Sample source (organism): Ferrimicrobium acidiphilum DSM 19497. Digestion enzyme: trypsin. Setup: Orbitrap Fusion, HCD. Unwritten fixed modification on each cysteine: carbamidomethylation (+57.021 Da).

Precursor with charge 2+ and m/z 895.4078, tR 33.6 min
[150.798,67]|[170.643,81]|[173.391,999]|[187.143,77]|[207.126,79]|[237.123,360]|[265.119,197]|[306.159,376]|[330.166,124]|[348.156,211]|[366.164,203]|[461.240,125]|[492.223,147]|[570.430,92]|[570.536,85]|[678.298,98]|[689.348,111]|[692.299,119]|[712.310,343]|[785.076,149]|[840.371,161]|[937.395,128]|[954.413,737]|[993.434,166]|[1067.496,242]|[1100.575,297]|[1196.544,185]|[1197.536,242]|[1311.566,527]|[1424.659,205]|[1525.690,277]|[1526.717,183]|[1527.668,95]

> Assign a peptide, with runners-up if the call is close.
#1 TYTLDEINQGYADMR	99%

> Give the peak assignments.
mz,ion
954.413,y8
1311.566,y11
306.159,y2
237.123,a2
712.310,y6
1525.690,y13
1067.496,y9
348.156,b3-H2O
1424.659,y12
366.164,b3
265.119,b2
1196.544,y10
840.371,y7
492.223,y4
937.395,y8-NH3
461.240,b4-H2O
330.166,internal TLD

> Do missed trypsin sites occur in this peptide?
No site was missed.

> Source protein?
Putative alcohol dehydrogenase D (adhD, A0A0D8FUA1), residues 343 to 357.